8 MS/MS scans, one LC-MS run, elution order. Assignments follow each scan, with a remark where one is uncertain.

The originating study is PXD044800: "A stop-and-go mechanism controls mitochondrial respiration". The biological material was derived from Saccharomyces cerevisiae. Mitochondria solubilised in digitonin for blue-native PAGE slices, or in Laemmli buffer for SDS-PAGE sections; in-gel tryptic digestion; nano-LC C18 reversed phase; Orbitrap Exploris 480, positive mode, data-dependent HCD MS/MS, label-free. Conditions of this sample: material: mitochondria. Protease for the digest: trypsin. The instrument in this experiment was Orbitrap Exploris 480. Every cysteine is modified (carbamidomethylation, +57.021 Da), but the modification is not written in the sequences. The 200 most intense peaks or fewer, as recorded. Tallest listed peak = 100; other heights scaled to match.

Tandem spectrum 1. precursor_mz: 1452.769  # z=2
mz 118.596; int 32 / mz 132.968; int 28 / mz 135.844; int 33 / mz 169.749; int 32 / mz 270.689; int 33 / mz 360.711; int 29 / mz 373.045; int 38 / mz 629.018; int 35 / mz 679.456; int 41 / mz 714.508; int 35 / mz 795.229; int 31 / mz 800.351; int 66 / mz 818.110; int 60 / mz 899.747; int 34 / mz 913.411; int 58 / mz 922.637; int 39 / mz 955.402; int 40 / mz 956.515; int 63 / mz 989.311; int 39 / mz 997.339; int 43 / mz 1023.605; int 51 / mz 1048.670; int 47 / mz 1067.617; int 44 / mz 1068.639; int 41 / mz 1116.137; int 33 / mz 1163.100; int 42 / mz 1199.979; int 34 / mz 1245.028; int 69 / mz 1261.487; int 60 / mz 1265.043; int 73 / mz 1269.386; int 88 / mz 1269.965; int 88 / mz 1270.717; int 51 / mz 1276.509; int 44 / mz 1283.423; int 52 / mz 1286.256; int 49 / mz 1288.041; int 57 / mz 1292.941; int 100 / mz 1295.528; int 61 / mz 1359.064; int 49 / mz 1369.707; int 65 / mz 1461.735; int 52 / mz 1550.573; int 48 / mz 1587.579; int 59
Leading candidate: LGLTLQ(deam)SEILNIFTLDTPQCIETRK 0.35; LGLTLQSEILN(deam)IFTLDTPQCIETRK 0.20; QRGQAFITMRTIDQASLAQISLNGER 0.15
Fragment assignments for the leading candidate: b9 956.515; y12 1461.735

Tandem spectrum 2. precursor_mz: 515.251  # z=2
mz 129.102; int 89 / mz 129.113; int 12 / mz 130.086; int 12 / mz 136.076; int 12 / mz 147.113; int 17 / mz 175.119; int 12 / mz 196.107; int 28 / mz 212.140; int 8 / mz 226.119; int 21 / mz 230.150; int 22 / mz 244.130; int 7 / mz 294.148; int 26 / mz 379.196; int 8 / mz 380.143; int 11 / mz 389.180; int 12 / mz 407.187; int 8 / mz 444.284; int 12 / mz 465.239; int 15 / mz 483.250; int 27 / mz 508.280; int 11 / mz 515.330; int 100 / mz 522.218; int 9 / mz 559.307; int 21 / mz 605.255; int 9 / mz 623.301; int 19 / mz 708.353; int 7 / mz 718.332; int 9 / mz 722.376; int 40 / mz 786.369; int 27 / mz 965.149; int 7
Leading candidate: (fo)-SKYDTIM(ox)K 0.90
Fragment assignments: y1-H2O 129.102; y6-CH4SO 722.376; y6 786.369; precursor-CH4SO^2 483.250; y2 294.148; y2-CH4SO 230.150; b2-H2O 226.119; y5-CH4SO 559.307; y5 623.301; y1 147.113; y1-NH3 130.086; y4-CH4SO 444.284; immonium Y 136.076; b3-H2O 389.180; y4 508.280; internal-YDT 380.143; b4 522.218; b6-H2O 718.332; b5-H2O 605.255; b3 407.187; a3 379.196; b2 244.130

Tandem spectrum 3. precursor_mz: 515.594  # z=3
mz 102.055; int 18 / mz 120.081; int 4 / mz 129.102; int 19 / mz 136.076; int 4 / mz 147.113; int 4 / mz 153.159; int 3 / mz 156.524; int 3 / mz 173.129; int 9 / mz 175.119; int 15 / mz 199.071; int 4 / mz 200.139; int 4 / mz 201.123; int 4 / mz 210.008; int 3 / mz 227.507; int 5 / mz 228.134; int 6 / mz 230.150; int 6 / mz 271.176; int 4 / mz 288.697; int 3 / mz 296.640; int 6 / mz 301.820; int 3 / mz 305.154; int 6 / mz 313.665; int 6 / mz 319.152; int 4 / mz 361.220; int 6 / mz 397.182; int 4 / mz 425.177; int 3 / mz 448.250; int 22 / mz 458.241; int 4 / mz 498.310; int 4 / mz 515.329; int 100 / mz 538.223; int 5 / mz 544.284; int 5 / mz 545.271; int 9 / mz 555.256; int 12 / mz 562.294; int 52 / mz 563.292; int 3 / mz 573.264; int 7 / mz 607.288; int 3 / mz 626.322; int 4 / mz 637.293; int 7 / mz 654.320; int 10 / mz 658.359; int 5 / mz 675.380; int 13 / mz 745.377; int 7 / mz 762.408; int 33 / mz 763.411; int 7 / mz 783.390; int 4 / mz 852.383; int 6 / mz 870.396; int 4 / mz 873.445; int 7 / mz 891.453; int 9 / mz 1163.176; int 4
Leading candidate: TKND(-h2o)NVESLNSSVR 0.80
Fragment assignments: y5 562.294; y7 762.408; y4 448.250; immonium E 102.055; y1 175.119; y6 675.380; b5 555.256; b6 654.320; internal-SL-CO 173.129; y5-NH3 545.271; y8 891.453; y7 M+1 763.411; y8-H2O 873.445; b6-NH3 637.293; y7-NH3 745.377; y3 361.220; b8-H2O 852.383; internal-LN 228.134; b2 230.150; y5-H2O 544.284; y6-NH3 658.359; b5-NH3 538.223; b6-NH3^2 319.152; b8 870.396; internal-SL 201.123; a6 626.322; internal-LN-CO 200.139; internal-ND(-h2o)NV 425.177

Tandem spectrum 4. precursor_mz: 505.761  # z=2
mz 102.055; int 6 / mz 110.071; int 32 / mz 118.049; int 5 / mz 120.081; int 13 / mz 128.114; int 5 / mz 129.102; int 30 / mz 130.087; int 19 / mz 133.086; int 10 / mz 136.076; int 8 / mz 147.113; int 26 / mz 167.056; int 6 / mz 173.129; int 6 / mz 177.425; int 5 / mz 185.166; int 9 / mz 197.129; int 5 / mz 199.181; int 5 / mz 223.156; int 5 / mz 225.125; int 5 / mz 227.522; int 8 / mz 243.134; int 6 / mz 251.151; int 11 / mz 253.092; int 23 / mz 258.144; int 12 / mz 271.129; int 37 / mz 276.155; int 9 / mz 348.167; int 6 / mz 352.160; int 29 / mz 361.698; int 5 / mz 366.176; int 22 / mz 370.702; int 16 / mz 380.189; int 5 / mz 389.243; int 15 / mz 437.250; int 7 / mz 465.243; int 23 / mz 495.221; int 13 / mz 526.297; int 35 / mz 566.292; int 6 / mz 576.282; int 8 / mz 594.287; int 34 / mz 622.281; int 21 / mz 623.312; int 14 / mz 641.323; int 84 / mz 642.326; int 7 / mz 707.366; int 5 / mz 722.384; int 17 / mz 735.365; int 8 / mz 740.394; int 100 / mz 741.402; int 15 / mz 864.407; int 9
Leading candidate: (fo)-EIVDHLEK 0.90
Fragment assignments: y6 740.394; y5 641.323; b2 271.129; y4 526.297; a5 594.287; immonium H 110.071; y1-H2O 129.102; internal-VDH 352.160; y1 147.113; internal-IVDH 465.243; internal-DH 253.092; internal-DHL 366.176; b5 622.281; y1-NH3 130.087; y6-H2O 722.384; y6^2 370.702; y6 M+1 741.402; y3 389.243; y5-H2O 623.312; internal-DHLE 495.221; y2-H2O 258.144; internal-HL 251.151; b7 864.407; y2 276.155; b6 735.365; y5 M+1 642.326; immonium E 102.055; a2 243.134; y6-H2O^2 361.698; internal-HL-CO 223.156

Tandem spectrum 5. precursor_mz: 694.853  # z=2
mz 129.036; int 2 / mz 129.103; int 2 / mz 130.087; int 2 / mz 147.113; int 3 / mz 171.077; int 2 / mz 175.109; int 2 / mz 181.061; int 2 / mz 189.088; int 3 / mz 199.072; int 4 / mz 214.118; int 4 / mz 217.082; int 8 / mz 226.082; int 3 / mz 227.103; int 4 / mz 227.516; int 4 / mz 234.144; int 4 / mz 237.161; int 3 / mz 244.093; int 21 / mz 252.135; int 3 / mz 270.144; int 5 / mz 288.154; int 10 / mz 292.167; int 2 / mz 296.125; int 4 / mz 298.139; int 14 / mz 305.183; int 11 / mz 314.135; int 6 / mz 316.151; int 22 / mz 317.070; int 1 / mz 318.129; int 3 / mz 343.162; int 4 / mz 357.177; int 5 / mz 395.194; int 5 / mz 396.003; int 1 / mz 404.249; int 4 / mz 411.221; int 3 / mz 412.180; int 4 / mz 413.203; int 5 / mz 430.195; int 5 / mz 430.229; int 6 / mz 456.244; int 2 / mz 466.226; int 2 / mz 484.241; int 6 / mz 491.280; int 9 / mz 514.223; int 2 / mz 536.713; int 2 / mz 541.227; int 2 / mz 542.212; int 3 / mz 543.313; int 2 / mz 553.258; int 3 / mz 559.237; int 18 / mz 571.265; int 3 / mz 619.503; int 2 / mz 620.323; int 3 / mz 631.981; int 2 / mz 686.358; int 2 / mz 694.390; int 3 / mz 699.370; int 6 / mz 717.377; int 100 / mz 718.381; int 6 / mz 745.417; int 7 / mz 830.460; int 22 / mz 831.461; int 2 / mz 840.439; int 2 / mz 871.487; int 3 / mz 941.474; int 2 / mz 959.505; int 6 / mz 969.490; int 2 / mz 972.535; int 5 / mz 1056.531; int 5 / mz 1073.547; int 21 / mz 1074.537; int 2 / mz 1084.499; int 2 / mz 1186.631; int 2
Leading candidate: (fo)-STVNEIPESVASK 0.80
Fragment assignments: y7 717.377; y8 830.460; b3 316.151; y10 1073.547; internal-NE 244.093; b5 559.237; b3-H2O 298.139; y3 305.183; a3 288.154; y5 491.280; b2 217.082; y7-H2O 699.370; internal-PESVA 484.241; y9 959.505; internal-PES 314.135; y7 M+1 718.381; internal-PESV 413.203; y10-NH3 1056.531; internal-NEI 357.177; b4 430.195; internal-PE 227.103; internal-VNE 343.162; internal-PES-H2O 296.125; b2-H2O 199.072; b4-H2O 412.180; internal-VN 214.118; y2 234.144; y4 404.249; a2 189.088; internal-NE-H2O 226.082; y6 620.323; y1 147.113; b5-NH3 542.212; y8 M+1 831.461; b5-H2O 541.227; internal-VNEI 456.244; y1-H2O 129.103; y1-NH3 130.087

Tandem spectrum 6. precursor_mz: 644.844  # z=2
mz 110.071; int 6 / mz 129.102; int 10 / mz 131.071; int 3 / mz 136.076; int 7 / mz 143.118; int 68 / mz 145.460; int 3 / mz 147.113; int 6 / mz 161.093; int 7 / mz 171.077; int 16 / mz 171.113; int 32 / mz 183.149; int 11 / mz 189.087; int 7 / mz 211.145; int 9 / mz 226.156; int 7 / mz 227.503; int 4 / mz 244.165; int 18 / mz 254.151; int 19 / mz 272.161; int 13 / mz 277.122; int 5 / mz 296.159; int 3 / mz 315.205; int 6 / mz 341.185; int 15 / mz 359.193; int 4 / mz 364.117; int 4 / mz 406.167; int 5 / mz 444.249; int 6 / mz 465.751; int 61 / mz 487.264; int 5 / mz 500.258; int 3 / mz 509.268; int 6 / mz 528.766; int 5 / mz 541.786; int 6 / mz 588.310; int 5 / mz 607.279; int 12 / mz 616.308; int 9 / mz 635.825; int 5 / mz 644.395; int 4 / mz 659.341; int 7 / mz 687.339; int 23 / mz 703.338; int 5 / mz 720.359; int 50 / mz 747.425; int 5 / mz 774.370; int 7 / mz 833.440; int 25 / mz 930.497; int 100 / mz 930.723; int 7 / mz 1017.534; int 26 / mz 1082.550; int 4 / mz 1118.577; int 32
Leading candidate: GITSPILM(diox)EAPK 0.90
Fragment assignments: y8 930.497; a2 143.118; y8^2 465.751; y6 720.359; y10 1118.577; b2 171.113; y9 1017.534; y7 833.440; internal-PILM(diox)EA 687.339; b3-H2O 254.151; y2 244.165; internal-TS-H2O 171.077; b4-H2O 341.185; b3 272.161; y5 607.279; internal-PI-CO 183.149; y1-H2O 129.102; internal-PI 211.145; y2-H2O 226.156; internal-TS-CO 161.093; internal-TS 189.087; y4 444.249; y1 147.113; y9^2 509.268; y3 315.205; y6-NH3 703.338; internal-LM(diox) 277.122; internal-LM(diox)E 406.167; internal-M(diox)EA 364.117; b4 359.193; y9-H2O^2 500.258

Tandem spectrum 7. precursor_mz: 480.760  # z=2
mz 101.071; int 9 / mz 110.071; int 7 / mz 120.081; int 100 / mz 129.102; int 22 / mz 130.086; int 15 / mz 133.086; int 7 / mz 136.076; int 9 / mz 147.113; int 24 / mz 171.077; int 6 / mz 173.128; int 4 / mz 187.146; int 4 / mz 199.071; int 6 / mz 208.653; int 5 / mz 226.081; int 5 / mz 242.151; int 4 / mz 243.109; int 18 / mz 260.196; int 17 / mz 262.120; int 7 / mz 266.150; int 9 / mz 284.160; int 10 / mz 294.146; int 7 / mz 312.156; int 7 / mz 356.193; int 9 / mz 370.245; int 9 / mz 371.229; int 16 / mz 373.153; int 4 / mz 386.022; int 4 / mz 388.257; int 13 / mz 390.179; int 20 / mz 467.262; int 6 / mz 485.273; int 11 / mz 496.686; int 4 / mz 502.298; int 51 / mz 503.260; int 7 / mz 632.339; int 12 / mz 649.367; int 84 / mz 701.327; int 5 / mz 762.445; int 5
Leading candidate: (pyro)-ESIFNQLK 0.75
Fragment assignments: immonium F 120.081; y5 649.367; y4 502.298; y1 147.113; y1-H2O 129.102; internal-FNQ 390.179; internal-NQ 243.109; y2 260.196; y3-NH3 371.229; y1-NH3 130.086; y3 388.257; y5-NH3 632.339; y4-NH3 485.273; a3 284.160; immonium Q 101.071; y3-H2O 370.245; internal-NQL 356.193; b3-H2O 294.146; b3 312.156; internal-IFNQ 503.260; internal-FN 262.120; a2 171.077; b2 199.071; y6 762.445; b6 701.327; internal-QL 242.151

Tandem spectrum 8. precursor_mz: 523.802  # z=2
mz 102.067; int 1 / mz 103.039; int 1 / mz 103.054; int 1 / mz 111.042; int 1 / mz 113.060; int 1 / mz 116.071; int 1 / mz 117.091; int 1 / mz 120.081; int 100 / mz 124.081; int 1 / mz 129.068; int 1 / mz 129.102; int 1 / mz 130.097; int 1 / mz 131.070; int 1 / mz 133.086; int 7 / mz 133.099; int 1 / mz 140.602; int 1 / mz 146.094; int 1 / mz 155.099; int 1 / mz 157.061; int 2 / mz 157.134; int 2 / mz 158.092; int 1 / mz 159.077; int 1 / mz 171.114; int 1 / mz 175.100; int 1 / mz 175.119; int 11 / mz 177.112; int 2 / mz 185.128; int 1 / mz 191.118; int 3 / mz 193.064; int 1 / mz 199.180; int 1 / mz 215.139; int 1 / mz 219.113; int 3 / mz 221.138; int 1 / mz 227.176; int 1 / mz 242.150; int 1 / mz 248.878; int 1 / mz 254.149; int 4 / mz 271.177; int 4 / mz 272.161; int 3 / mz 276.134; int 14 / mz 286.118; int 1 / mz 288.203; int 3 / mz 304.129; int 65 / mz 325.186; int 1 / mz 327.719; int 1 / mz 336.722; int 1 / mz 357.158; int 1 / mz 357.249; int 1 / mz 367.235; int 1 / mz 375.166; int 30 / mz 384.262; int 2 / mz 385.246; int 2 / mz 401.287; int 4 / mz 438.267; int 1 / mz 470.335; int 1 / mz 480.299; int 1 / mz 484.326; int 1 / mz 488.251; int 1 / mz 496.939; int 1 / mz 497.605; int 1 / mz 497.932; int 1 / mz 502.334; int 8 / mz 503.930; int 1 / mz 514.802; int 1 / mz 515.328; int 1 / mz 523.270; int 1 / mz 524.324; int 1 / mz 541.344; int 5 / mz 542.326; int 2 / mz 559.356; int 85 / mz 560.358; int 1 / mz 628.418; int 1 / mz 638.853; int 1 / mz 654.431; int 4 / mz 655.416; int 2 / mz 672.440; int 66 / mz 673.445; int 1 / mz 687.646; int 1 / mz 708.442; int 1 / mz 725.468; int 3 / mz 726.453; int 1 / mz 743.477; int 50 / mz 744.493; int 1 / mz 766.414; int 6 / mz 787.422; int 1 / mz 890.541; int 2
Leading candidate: (fo)-GAFAIGTLIR 0.90
Fragment assignments: immonium F 120.081; y5 559.356; y6 672.440; b3 304.129; y7 743.477; b4 375.166; a3 276.134; y1 175.119; y4 502.334; y5-H2O 541.344; y2-NH3 271.177; internal-IGT-H2O 254.149; y6-H2O 654.431; y3 401.287; y2 288.203; y7-H2O 725.468; internal-AF-CO 191.118; internal-AF 219.113; internal-IGT 272.161; y5-NH3 542.326; internal-AI-CO 157.134; y8 890.541; internal-IGTL 385.246; y3-NH3 384.262; y6-NH3 655.416; b2 157.061; b5 488.251; y6-H2O^2 327.719; y7-NH3 726.453; internal-AI 185.128; internal-LI 227.176; y4-H2O 484.326; a2 129.068; y1-NH3 158.092; y6^2 336.722; precursor-H2O^2 514.802; y6 M+1 673.445; b3-H2O 286.118; internal-GT 159.077; internal-LI-CO 199.180; b4-H2O 357.158; internal-AIG 242.150; y5 M+1 560.358; internal-IG 171.114; internal-TL 215.139